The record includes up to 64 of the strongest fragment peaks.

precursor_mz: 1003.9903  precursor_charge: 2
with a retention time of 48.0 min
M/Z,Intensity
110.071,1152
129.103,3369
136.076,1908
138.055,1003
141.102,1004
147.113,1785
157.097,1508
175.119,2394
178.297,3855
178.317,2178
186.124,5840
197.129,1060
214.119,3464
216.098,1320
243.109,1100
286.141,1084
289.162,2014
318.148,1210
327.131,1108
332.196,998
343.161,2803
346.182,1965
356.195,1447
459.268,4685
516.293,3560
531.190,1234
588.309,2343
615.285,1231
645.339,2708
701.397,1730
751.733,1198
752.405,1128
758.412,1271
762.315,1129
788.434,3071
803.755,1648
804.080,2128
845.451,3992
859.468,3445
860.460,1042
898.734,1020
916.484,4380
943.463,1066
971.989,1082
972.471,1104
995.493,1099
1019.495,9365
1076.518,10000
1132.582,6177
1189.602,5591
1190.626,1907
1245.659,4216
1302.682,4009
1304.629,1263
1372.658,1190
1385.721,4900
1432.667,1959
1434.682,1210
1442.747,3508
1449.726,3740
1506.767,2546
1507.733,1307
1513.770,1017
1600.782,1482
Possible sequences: {"GVE[Carbamidomethyl]SQGM[Oxidation]LLC[Carbamidomethyl]ASIEGINR": 0.35, "[Carbamidomethyl]-GVESQGM[Oxidation]LLC[Carbamidomethyl]ASIEGINR": 0.30}
Neutral mass: 2005.966 Da
Peak labels (top candidate):
m/z 175.119: y1
m/z 289.162: y2
m/z 459.268: y4
m/z 588.309: y5
m/z 701.397: y6
m/z 788.434: y7
m/z 859.468: y8
m/z 1019.495: y9
m/z 1132.582: y10
m/z 1245.659: y11
m/z 1449.726: y13
m/z 157.097: b2
m/z 343.161: b3
m/z 615.285: b6
m/z 762.315: b7
m/z 1385.721: y13-CH4SO
m/z 129.103: a2
m/z 971.989: parent-CH4SO(2+)
m/z 318.148: int. GM[Oxidation]L

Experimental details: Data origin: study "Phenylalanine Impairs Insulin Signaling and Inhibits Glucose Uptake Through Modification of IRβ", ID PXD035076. Species: Homo sapiens. Sample details: strain: HepG2; material: cells; genotype: ectopic expression of FLAG-tagged insulin receptor; extract: anti-FLAG immunoprecipitation of insulin receptor, on-bead trypsin digest. Proteins were subjected to digestion with trypsin. Instrument used: Orbitrap Fusion Lumos. Fragmentation used: HCD.